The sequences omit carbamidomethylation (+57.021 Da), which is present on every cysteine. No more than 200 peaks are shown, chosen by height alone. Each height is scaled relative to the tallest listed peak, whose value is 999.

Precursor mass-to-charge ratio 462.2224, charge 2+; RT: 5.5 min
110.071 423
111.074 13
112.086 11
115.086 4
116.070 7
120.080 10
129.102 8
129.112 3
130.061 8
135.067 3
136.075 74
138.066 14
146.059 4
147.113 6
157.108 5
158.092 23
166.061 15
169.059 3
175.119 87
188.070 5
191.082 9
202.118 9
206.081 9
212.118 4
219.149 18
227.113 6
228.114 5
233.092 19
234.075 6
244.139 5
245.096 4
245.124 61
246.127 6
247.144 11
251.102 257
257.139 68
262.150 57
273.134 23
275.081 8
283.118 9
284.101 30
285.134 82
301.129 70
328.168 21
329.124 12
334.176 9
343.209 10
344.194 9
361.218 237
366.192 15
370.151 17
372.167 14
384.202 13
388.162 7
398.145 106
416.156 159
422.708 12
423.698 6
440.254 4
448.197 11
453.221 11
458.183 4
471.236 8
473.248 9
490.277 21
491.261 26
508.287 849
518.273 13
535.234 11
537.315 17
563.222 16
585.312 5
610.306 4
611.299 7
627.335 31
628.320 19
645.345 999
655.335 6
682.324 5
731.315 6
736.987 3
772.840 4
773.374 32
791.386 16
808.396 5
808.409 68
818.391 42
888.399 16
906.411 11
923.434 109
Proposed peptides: {"DYHFVSR": 0.99}
Elemental formula: C42H58N12O12
Monoisotopic mass: 922.4297 Da
Mass error: +0.6 ppm
Matched intensity: 89%
Bonds covered: 6 of 6
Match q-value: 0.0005
Precursor neutral mass: 922.430 Da
What each peak is:
110.071 → imm(H)
111.074 → imm(H) iso1
112.086 → imm(R-NH3)
120.080 → imm(F)
129.112 → imm(R)
136.075 → imm(Y)
157.108 → y1-H2O
158.092 → y1-NH3
175.119 → y1
219.149 → int. FV-CO
244.139 → y2-H2O
245.124 → y2-NH3
246.127 → y2-NH3 iso1
247.144 → int. FV
251.102 → a2
257.139 → int. HF-CO
262.150 → y2
273.134 → int. YH-CO
285.134 → int. HF
301.129 → int. YH
334.176 → int. FVS
343.209 → y3-H2O
344.194 → y3-NH3
361.218 → y3
384.202 → int. HFV
388.162 → a3
398.145 → b3-H2O
416.156 → b3
448.197 → int. YHF
453.221 → prec-H2O++
471.236 → int. HFVS
490.277 → y4-H2O
491.261 → y4-NH3
508.287 → y4
563.222 → b4
627.335 → y5-H2O
628.320 → y5-NH3
645.345 → y5
731.315 → b6-H2O
791.386 → y6-NH3
808.409 → y6
923.434 → prec

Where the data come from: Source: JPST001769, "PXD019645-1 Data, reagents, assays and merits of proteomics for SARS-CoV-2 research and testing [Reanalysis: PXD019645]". Enzyme: trypsin. Acquisition instrument: Orbitrap Fusion Lumos.